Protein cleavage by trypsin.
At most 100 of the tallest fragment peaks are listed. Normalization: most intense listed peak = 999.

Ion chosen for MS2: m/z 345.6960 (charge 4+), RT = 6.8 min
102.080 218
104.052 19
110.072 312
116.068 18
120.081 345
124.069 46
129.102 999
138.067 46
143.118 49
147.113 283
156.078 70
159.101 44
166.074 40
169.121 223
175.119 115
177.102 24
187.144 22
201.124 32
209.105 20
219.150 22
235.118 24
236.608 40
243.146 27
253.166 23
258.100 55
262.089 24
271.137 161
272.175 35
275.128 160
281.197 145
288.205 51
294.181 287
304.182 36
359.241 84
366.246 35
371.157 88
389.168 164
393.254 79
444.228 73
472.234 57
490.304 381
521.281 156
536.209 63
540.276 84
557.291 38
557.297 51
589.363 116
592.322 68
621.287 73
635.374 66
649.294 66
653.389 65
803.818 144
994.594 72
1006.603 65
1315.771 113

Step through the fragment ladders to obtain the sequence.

From precursor m/z 345.6960 and charge 4+, the neutral mass comes to 1378.755 Da.

y ladder, starting at 19.018 for water plus a proton, read from the C-terminus:
y1 147.113: +128.095 = K
y2 294.181: +147.068 = F
y3 393.254: +99.073 = V
y4 490.304: +97.050 = P
Last y -> MH+ (whole peptide): 889.46 = an unread stretch

b ladder (N-terminus first), start = proton (1.007):
b2 275.128: +274.121 = maybe H + H
b3 389.168: +114.040 = N
b4 536.209: +147.041 = M(+15.99)
b5 649.294: +113.085 = L/I

b 649.294 plus y 490.304 differs from the neutral mass plus two protons by 241.17 = possibly K + L/I

These steps get as far as [274.121]NM(ox)L[241.17]PVFK, leaving the gaps open. Leu and Ile weigh the same, so both are written L.

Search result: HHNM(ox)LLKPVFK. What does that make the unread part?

HH weighs 274.118, for the gap of 274.121.
LK weighs 241.179, for the gap of 241.17.
Its calculated mass is 1378.754 Da, and the precursor gives 1378.755.

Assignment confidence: 0.99
Peak identities:
imm(M)	104.052
imm(H)	110.072
imm(F)	120.081
y1-H2O	129.102
b2 2+	138.067
y1	147.113
b2	275.128
y2	294.181
y6 2+	366.246
b3-H2O	371.157
b3	389.168
y3	393.254
y4	490.304
b4	536.209
b5	649.294